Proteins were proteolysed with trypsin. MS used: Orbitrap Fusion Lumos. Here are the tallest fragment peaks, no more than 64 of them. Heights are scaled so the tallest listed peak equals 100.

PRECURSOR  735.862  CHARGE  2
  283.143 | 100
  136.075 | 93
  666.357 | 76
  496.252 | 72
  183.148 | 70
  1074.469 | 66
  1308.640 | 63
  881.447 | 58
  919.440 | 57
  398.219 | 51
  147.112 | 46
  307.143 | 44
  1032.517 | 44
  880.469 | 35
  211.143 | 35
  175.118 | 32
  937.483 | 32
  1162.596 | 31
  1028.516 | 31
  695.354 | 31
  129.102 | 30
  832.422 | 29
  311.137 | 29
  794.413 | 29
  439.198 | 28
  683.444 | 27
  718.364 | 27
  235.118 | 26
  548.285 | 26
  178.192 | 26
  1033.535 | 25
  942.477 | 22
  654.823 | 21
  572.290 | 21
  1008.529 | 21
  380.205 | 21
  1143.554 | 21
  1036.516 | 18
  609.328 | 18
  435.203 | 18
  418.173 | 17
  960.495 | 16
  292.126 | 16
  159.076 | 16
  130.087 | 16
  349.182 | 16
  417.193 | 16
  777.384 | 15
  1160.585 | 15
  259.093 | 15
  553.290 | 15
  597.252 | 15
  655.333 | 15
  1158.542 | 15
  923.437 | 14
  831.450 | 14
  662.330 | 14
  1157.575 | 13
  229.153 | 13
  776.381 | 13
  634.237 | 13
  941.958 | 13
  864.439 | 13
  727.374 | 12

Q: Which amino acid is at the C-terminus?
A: Lysine, symbol K.

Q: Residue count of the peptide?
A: 11 residues.

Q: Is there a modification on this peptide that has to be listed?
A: The answer is yes: carbamidomethylation on C10.

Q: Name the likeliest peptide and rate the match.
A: FYQLSHFLQC[Carbamidomethyl]K
Conf.: high, 99%

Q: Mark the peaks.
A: 129.102 -> y1-18, 130.087 -> y1-17, 136.075 -> imm(Y), 147.112 -> y1, 283.143 -> a2, 307.143 -> y2, 311.137 -> b2, 398.219 -> int HFL, 417.193 -> y3-18, 418.173 -> y3-17, 435.203 -> y3, 439.198 -> b3, 548.285 -> y4, 572.290 -> y9-17^2+, 662.330 -> y10^2+, 695.354 -> y5, 776.381 -> b6, 832.422 -> y6, 919.440 -> y7, 923.437 -> b7, 1008.529 -> a8, 1032.517 -> y8, 1036.516 -> b8, 1143.554 -> y9-17, 1160.585 -> y9

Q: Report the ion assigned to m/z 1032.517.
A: Ion: y8. m/z: 1032.517. Corresponds to the last 8 residues (LSHFLQCK), charge 1+.